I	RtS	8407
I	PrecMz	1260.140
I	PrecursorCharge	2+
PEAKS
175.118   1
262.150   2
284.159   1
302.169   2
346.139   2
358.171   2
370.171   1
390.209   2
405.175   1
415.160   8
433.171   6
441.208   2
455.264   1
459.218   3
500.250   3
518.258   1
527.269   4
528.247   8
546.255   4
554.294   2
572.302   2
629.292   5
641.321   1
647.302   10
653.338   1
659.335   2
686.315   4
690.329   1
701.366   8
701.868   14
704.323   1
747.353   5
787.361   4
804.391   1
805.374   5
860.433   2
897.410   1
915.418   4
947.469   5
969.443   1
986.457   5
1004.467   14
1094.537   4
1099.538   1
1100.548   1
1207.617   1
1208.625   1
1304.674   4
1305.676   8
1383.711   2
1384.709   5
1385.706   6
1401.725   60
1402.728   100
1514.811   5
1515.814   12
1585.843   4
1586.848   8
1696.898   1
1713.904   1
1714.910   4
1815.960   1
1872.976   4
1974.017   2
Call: GDEKIKGFIWDLITPTEDGQTR
How sure: about even, 60%
Fragment ions: y1 175.118 | b12²⁺ 701.868 | y9-H2O 986.457 | y9 1004.467 | y10-H2O 1099.538 | y10-H2O+i 1100.548 | b12-H2O 1384.709 | b12-NH3 1385.706 | b12 1402.728 | b13 1515.814 | b15-NH3 1696.898 | b15 1713.904

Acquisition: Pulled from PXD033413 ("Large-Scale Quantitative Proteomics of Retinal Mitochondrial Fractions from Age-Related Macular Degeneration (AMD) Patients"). The biological material was derived from Homo sapiens. The sample: material: retinal pigment epithelium, organelle-enriched fraction; clinical group: early AMD (Minnesota Grading System stage 2). Proteolysis was carried out with trypsin. Measured on Orbitrap Fusion Lumos.